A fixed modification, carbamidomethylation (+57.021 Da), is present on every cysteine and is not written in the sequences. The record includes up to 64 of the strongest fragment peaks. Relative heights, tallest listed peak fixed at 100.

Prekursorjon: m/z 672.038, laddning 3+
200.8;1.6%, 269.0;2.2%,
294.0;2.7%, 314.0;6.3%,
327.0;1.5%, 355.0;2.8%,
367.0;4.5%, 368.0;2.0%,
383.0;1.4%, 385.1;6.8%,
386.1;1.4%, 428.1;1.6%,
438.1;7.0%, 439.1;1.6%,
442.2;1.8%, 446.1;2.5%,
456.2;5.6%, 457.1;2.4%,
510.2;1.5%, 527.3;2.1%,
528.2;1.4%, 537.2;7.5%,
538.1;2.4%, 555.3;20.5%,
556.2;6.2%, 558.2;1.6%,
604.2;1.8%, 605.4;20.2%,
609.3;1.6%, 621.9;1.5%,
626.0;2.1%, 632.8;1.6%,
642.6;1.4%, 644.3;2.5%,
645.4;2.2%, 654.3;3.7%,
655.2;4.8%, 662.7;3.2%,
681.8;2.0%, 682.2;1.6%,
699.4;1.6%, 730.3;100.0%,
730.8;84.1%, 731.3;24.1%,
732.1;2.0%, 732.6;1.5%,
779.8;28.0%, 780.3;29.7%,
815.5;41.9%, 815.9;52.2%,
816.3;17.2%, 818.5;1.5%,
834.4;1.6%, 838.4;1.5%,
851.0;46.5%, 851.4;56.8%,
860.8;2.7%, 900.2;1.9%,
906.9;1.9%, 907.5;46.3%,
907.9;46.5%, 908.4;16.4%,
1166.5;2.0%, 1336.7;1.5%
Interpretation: SLLAAVPFPDLDRPLDFK
Confidence: 90%
Also possible: none
Modifications: none
Molecular formula: C95H148N22O26
Monoisotopic mass: 2013.0935 Da
Bond coverage: 6 of 17
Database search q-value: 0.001
Measured neutral mass: 2013.092 Da
Residues whose order the peaks leave open: S1-L2, P7-D16, F17-K18
Peaks accounted for: y2 = 294.0, b3 = 314.0, b4-H2O = 367.0, b4 = 385.1, b4 iso1 = 386.1, b5-H2O = 438.1, b5-H2O iso1 = 439.1, b5 = 456.2, b5 iso1 = 457.1, a6 = 527.3, b6-H2O = 537.2, b6-H2O iso1 = 538.1, b6 = 555.3, b6 iso1 = 556.2, y16+++ = 605.4, y12++ = 730.3, y13++ = 780.3, y14++ = 815.9, y15++ = 851.4, b16++ = 860.8, y16++ = 907.9

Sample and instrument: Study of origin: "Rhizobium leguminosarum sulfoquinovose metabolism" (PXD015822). The material is from Rhizobium cf. leguminosarum. Sample conditions: material: whole cell lysate; treatment: sulfoquinovose. The digest was prepared with trypsin. The instrument was LTQ Orbitrap Elite, and the fragmentation method was CID. MS2 resolution: low (0.5 m/z tolerance).